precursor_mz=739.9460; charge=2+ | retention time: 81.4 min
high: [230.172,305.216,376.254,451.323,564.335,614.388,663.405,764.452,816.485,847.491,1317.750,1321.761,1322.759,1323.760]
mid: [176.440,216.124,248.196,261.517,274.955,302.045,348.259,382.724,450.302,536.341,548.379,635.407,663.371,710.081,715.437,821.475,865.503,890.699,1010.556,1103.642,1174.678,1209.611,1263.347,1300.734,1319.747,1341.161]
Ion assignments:
  305.216 intact tag
  348.259 a1
  376.254 b1
  451.323 y1
  536.341 a3
  564.335 b3
  614.388 y2
  635.407 a4
  663.405 b4
  715.437 y3
  764.452 b5
  816.485 y4
  847.491 b6-H2O
  865.503 b6
  1010.556 b7-H2O
  1103.642 y7
First choice: [TMTpro]-ATSVTTYK[TMTpro] - 0.99
PTMs: a TMTpro tag on the N-terminus and a TMTpro tag on K8
Formula: C54[13C]14H113N11[15N]4O20
Calculated monoisotopic mass: 1477.8637 Da
Matched intensity: 48%
Bonds covered: 6 of 7
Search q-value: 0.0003
Protein: Microsomal triglyceride transfer protein large subunit (Mttp, O08601)
Location: 214-221
Neutral mass: 1477.877 Da
Stretches of unproven order: T2-S3

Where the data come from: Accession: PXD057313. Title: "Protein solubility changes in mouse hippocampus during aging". The origin of the sample is Mus musculus. Hippocampal tissue fractions run on short gels, in-gel trypsin digestion, TMT18-plex labelling, pooled, basic pH RP fractionation, nano C18 90 min gradient LC-MS/MS on Orbitrap Exploris 480, data-dependent HCD. Recorded for this sample: run type: fraction series; material: hippocampus; fraction: 1. Enzyme: trypsin. The fragmentation method was HCD, and the measurements were made on Orbitrap Exploris 480.